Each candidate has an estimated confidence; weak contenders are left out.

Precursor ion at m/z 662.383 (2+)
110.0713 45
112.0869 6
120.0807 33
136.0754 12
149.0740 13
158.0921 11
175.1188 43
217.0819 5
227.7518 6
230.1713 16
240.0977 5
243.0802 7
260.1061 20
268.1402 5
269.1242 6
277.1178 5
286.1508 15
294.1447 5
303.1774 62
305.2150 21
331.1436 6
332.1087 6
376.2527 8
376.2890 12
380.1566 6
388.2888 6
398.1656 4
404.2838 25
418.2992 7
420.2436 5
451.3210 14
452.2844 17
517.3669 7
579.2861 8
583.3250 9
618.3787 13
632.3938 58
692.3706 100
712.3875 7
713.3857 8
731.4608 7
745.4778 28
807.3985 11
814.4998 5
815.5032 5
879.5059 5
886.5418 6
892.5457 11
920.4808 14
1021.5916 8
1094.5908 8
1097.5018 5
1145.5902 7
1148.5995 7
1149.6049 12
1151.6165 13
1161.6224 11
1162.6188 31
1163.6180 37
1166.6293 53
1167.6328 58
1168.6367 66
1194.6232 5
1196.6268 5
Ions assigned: immonium R-NH3 (112.09) | immonium F (120.08) | y1-NH3 (158.09) | y1 (175.12) | internal-FE (277.12) | y2-NH3 (286.15) | y2 (303.18) | whole tag (305.22) | a1 (376.29) | b1 (404.28) | b2 (517.37) | y4 (579.29) | b3 (632.39) | y5 (692.37) | b4 (745.48) | y6 (807.40) | b5 (892.55) | y7 (920.48) | b6 (1021.59)
Suggested sequence: (tmtpro)-VLDIFEQR [near certain, 99%]
Theoretical neutral mass: 1322.7519 Da; Share of listed intensity explained: 44%; Bond coverage: 7 of 7; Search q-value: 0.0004; Source protein: Rho guanine nucleotide exchange factor 40 (ARHGEF40, Q8TER5); Location: 853-860; Precursor neutral mass: 1322.751 Da; Residues the ladder does not order: none

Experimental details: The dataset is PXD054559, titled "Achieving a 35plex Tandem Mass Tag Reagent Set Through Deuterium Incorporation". Sample: Homo sapiens. Recorded for this sample: material: cells. The protease here was trypsin. Fragmentation | HCD.